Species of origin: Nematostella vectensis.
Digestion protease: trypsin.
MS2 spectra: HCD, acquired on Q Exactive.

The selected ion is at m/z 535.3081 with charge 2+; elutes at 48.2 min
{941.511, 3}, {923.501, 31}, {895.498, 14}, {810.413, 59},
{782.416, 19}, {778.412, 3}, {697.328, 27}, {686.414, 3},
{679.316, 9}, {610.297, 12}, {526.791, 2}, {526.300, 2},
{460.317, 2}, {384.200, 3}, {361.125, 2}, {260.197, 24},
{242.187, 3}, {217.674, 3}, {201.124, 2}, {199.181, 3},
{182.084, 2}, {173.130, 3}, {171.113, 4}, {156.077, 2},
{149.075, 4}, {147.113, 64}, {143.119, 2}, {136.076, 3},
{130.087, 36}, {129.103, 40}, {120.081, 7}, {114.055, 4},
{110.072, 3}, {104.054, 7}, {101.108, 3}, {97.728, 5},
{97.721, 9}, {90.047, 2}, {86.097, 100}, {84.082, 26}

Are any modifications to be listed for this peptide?
Yes, this peptide carries acetylation on the N-terminus.

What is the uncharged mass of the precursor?
1068.602 Da, where the mass equals 2 times (m/z − 1.00728).

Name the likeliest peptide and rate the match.
1) [Acetyl]-ANRPESLLK [confident, 99%]

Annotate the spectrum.
immonium K-NH3 84.082 | immonium L/I 86.097 | immonium K 101.108 | b1 114.055 | y1-H2O 129.103 | y1-NH3 130.087 | y1 147.113 | int(SL-CO) 173.130 | int(SL) 201.124 | y2-H2O 242.187 | y2 260.197 | b3 384.200 | y4 460.317 | p-H2O^2 526.300 | p-NH3^2 526.791 | b5 610.297 | b6-H2O 679.316 | y6 686.414 | b6 697.328 | a7 782.416 | b7 810.413 | a8 895.498 | b8 923.501

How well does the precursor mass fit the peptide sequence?
Compared with the calculated m/z (535.3037), the error amounts to +8.3 ppm.

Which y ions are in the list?
y1, y2, y4 and y6.

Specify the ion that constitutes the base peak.
The peak at m/z 86.097 is assigned to immonium L/I, which represents the immonium ion of leucine or isoleucine.

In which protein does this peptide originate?
EF-hand domain-containing protein (NEMVEDRAFT_v1g236565, A7RRJ5), residues 2 to 10.